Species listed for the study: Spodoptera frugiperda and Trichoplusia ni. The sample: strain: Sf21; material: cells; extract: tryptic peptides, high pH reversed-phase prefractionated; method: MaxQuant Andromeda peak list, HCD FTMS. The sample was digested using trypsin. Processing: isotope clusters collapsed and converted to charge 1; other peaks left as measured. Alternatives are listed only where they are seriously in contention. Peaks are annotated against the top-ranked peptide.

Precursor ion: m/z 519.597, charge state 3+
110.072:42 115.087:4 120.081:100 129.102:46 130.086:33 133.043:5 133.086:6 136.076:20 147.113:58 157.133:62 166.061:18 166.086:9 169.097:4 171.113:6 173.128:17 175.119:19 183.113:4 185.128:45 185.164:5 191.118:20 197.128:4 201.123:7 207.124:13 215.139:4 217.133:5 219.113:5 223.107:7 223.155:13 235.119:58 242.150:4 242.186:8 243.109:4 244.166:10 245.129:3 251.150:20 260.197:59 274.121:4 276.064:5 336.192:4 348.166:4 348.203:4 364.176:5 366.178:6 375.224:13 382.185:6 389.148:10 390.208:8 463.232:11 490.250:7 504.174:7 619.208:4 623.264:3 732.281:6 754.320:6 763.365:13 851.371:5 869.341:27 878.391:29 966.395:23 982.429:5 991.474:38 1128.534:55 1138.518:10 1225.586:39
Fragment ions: y1 (147.11), y2 (260.20), y3 (375.22), y4 (490.25), y6 (763.37), y6^2 (382.19), y7 (878.39), y8 (991.47), y9 (1128.53), y10 (1225.59), b2 (185.13), y1-H2O (129.10), y1-NH3 (130.09), y2-H2O (242.19), a2 (157.13), internal-AF-CO (191.12), internal-PH-CO (207.12), internal-FP-CO (217.13), internal-AF (219.11), internal-HL-CO (223.16), internal-PH (235.12), internal-FP (245.13), internal-HL (251.15), internal-C[+57.0215]L (274.12), internal-DC[+57.0215] (276.06), internal-PHL (348.20), internal-HLD (366.18), internal-LDC[+57.0215] (389.15), internal-PHLD (463.23), internal-DC[+57.0215]LD (504.17), internal-PHLDC[+57.0215] (623.26), imm(H) (110.07), imm(F) (120.08), imm(C(cam)) (133.04)
Candidate sequences:
- LAFPHLDC[+57.0215]LDDLK (secure)
Modified residues: carbamidomethylation on C8; Molecular formula: C70H109N17O21S; Monoisotopic mass: 1555.7705 Da; Stretches of unproven order: L1-A2, C8-L9